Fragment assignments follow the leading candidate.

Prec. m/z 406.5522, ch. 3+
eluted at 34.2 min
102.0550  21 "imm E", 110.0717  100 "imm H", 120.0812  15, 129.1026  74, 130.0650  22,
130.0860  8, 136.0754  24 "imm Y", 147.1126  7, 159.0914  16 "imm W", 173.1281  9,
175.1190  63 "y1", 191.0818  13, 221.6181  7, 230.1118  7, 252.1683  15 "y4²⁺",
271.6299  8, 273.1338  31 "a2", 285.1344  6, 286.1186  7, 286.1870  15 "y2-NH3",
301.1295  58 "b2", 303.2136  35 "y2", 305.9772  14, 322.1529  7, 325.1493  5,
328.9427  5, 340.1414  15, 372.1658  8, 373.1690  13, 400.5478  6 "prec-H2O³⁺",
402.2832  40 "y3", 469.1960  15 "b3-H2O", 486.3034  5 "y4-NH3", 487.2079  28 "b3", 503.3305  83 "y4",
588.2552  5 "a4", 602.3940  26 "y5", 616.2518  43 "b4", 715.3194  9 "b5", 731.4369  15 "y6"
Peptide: HYWEVTVKR
Confidence: confident
Alternative assignments: n/a
PTMs: none
Monoisotopic mass: 1216.6353 Da
Mass error: -0.4 ppm
Share of listed intensity explained: 72%
Backbone bonds with an ion: 7 of 8
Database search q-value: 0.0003
Protein: SPRY domain-containing protein 4 (SPRYD4, Q8WW59)
Protein positions: 88-96
Protein's organism: Homo sapiens
Precursor neutral mass: 1216.635 Da

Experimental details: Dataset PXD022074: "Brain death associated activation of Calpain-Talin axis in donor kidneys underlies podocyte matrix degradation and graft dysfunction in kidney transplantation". The sample is from Homo sapiens. The study asks whether proteolytic degradation of podocyte cytoskeletal proteins in kidneys donated after brain death relates to post-transplant graft dysfunction. Pooled donor kidney biopsies from suboptimal and good outcome groups were separated by SDS-PAGE, and gel lanes were cut into slices for protein topography and migration analysis (PROTOMAP). Each pool was run in two aliquot lanes. The sample: run type: fraction series; material: kidney cortex biopsy, pooled; fraction: gel slice 20. The protease here was trypsin. Note that the instrument was Q Exactive HF.